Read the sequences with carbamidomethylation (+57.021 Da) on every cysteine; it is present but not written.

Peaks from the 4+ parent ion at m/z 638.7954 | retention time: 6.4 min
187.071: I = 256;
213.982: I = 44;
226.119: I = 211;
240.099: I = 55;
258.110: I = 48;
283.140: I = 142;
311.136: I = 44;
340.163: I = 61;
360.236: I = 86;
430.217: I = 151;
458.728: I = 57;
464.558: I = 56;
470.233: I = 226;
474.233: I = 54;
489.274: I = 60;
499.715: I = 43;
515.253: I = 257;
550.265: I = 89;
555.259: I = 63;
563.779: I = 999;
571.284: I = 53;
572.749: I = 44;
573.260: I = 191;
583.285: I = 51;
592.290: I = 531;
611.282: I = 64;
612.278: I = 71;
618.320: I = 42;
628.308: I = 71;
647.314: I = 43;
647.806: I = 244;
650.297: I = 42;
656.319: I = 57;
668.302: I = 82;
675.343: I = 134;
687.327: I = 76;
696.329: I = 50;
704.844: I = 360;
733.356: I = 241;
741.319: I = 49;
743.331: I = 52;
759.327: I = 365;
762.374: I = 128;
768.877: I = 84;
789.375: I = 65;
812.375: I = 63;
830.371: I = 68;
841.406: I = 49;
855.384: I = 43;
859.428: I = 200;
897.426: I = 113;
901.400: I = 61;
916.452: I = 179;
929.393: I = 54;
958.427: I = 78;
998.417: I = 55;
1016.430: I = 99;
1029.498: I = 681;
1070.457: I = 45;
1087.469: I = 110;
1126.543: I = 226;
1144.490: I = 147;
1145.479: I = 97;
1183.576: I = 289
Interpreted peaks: 360.236 -> y3 +GKR; 489.274 -> y4 +E; 618.320 -> y5 +E; 675.343 -> y6 +G; 762.374 -> y7 +S; 859.428 -> y8 +P; 430.217 -> y8²⁺; 916.452 -> y9 +G; 458.728 -> y9²⁺; 1029.498 -> y10 +P[Oxidation]; 515.253 -> y10²⁺; 1126.543 -> y11 +P; 563.779 -> y11²⁺; 1183.576 -> y12 +G; 592.290 -> y12²⁺; 656.319 -> y13²⁺ +Q; 704.844 -> y14²⁺ +P; 470.233 -> y14³⁺; 733.356 -> y15²⁺ +G; 768.877 -> y16²⁺ +A; 897.426 -> y19²⁺ +P[Oxidation]GS; 789.375 -> y25³⁺; 187.071 -> b2 +GE; 573.260 -> b6; 759.327 -> b8 +GE; 929.393 -> b10 +P[Oxidation]G; 1016.430 -> b11 +S; 1087.469 -> b12 +A; 1144.490 -> b13 +G; 572.749 -> b13²⁺; 583.285 -> y12-H2O²⁺; 647.314 -> y13-H2O²⁺; 647.806 -> y13-NH3²⁺; 696.329 -> y14-NH3²⁺; 612.278 -> b7-H2O; 741.319 -> b8-H2O; 998.417 -> b11-H2O; 499.715 -> b11-H2O²⁺; 901.400 -> a10; 226.119 -> int PQ; 240.099 -> int P[Oxidation]GS-H2O; 258.110 -> int P[Oxidation]GS; 283.140 -> int GPQ; 340.163 -> int GPQG; 550.265 -> int PQGPP[Oxidation]G
Peptide call: GESGNKGEP[Oxidation]GSAGPQGPP[Oxidation]GPSGEEGKR
Chance of being right: 75%

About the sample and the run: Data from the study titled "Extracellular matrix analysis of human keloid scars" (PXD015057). The sample was sourced from Homo sapiens. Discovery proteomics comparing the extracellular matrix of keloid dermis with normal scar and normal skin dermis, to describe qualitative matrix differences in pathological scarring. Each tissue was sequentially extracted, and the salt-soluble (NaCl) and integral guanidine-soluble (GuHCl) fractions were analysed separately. The peptides come from proteins digested with trypsin. Source instrument: Q Exactive.